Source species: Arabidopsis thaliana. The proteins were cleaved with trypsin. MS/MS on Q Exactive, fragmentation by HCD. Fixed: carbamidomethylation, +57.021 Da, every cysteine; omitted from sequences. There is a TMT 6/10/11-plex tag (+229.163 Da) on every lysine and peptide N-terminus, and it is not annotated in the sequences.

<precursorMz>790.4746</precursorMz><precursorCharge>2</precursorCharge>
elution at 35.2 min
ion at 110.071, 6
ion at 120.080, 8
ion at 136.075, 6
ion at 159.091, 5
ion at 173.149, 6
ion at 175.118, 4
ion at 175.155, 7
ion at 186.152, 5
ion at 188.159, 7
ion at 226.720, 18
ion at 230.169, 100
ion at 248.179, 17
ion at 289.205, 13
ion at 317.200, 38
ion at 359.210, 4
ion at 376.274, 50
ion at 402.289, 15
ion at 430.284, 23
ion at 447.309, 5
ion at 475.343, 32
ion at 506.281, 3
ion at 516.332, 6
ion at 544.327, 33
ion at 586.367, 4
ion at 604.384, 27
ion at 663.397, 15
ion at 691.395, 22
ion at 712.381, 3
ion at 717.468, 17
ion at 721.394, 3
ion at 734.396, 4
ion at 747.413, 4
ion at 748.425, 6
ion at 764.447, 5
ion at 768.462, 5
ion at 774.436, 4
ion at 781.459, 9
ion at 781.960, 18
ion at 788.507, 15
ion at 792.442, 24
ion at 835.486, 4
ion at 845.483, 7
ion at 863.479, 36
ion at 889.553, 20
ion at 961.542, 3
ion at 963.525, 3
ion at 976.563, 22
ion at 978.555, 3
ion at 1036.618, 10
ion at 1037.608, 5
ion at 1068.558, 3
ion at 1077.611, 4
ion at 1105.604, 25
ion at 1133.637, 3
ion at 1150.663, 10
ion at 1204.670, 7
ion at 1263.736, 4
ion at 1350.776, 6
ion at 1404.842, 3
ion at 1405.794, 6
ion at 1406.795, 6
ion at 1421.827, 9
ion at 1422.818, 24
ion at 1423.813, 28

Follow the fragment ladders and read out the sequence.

A precursor at m/z 790.4746 with charge 2+ means a neutral mass of 1578.935 Da.

y ladder, read from the C-terminal end, beginning with water plus a proton (19.018):
y1 376.274: +357.256 = K(+229.16)
y2 475.343: +99.069 = V
y3 604.384: +129.041 = E
y4 717.468: +113.084 = L/I
y5 788.507: +71.039 = A
y6 889.553: +101.046 = T
y7 1036.618: +147.065 = F
y8 1150.663: +114.045 = N
y9 1263.736: +113.073 = L/I
Intact peptide (MH+) less the final y ion: 316.21 = S with the terminal +229.16

b series, read from the N-terminus, beginning at a proton (1.007):
b1 317.200: +316.193 = S with the terminal +229.16
b2 430.284: +113.084 = L/I
b3 544.327: +114.043 = N
b4 691.395: +147.068 = F
b5 792.442: +101.047 = T
b6 863.479: +71.037 = A
b7 976.563: +113.084 = L/I
b8 1105.604: +129.041 = E
b9 1204.670: +99.066 = V
Going from the last b ion to the whole peptide (MH+ minus water): 357.26 = K(+229.16)

We match the spectrum to SLNFTAIEVK, calculated mass 1578.939 Da. These steps cannot tell L from I.

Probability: 0.99
Peak annotations:
120.08	imm F
230.17	whole tag
289.21	a1+
317.20	b1+
376.27	y1+
402.29	a2+
430.28	b2+
475.34	y2+
516.33	a3+
544.33	b3+
586.37	y3-H2O+
604.38	y3+
663.40	a4+
691.40	b4+
717.47	y4+
764.45	a5+
774.44	b5-H2O+
781.96	prec-NH3++
788.51	y5+
792.44	b5+
835.49	a6+
863.48	b6+
889.55	y6+
976.56	b7+
1036.62	y7+
1037.61	y7+ isotope
1077.61	a8+
1105.60	b8+
1133.64	y8-NH3+
1150.66	y8+
1204.67	b9+
1263.74	y9+